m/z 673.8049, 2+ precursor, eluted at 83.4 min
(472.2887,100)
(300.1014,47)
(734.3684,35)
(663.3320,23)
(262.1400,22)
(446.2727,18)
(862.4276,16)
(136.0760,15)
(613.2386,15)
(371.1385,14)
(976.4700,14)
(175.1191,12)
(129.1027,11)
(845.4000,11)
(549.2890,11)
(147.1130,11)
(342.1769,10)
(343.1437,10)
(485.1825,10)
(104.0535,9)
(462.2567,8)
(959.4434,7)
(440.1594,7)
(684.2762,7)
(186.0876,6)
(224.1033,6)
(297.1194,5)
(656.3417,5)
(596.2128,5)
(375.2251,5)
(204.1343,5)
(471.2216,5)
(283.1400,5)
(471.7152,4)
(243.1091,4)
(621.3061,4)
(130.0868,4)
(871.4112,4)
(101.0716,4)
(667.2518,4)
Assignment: [Gln->pyro-Glu]-QGMANQANSSIDK
Probability: 0.99
Modifications: cyclisation to pyroglutamate on the N-terminus; Molecular formula: C53H87N17O22S; Theoretical neutral mass: 1345.5932 Da; Explained intensity: 60%; Backbone bonds with an ion: 10 of 12
Fragment assignments:
300.1014  b3
734.3684  y7
663.3320  y6
262.1400  y2
862.4276  y8
613.2386  b6
371.1385  b4
976.4700  y9
129.1027  y1-H2O
845.4000  y8-NH3
549.2890  y5
147.1130  y1
343.1437  a4
485.1825  b5
104.0535  immonium M
462.2567  y4
959.4434  y9-NH3
684.2762  b7
186.0876  AN internal
596.2128  b6-NH3
375.2251  y3
243.1091  NQ internal
130.0868  y1-NH3
101.0716  immonium Q
667.2518  b7-NH3

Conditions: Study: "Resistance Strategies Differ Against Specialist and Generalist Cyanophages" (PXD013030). Sample details: organism: Synechococcus; treatment: cyanophage infection. Enzymatic digestion was performed using trypsin. Measured on Q Exactive (HCD).